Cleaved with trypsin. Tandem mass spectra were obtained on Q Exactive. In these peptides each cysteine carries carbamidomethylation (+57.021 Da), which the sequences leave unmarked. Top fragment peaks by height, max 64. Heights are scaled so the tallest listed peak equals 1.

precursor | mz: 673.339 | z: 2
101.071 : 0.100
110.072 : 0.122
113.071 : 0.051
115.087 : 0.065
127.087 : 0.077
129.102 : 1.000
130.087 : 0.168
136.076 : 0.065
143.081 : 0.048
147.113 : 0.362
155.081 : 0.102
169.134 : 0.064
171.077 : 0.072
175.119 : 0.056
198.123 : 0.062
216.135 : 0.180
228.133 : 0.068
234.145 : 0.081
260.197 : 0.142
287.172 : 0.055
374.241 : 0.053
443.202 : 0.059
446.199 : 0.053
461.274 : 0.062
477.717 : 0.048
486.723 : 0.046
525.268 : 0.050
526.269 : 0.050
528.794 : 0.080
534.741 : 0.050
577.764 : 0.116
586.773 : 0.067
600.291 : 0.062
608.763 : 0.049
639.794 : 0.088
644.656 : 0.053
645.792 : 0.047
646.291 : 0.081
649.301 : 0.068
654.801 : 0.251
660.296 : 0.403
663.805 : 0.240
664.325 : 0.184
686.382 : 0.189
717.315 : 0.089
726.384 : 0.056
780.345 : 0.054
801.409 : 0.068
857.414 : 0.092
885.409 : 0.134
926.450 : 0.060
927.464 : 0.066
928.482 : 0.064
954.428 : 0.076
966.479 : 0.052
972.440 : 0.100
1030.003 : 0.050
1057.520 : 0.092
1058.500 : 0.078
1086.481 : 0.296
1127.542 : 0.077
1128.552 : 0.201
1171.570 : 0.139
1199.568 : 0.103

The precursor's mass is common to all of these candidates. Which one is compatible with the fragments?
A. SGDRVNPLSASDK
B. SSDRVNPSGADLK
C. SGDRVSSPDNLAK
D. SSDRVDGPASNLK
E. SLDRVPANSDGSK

D, i.e. SSDRVDGPASNLK.

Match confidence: almost certain
Matched peaks: y1 = 147.113, y2 = 260.197, y3 = 374.241, y4 = 461.274, y7 = 686.382, y8 = 801.409, y10(2+) = 528.794, b4 = 446.199, b6 = 660.296, b7 = 717.315, b9 = 885.409, b9(2+) = 443.202, b10 = 972.440, b10(2+) = 486.723, b11 = 1086.481, b12 = 1199.568, b12(2+) = 600.291, y1-H2O = 129.102, y1-NH3 = 130.087, b10-H2O = 954.428, b10-H2O(2+) = 477.717, b11-H2O(2+) = 534.741, a9 = 857.414, a12 = 1171.570, precursor-H2O(2+) = 664.325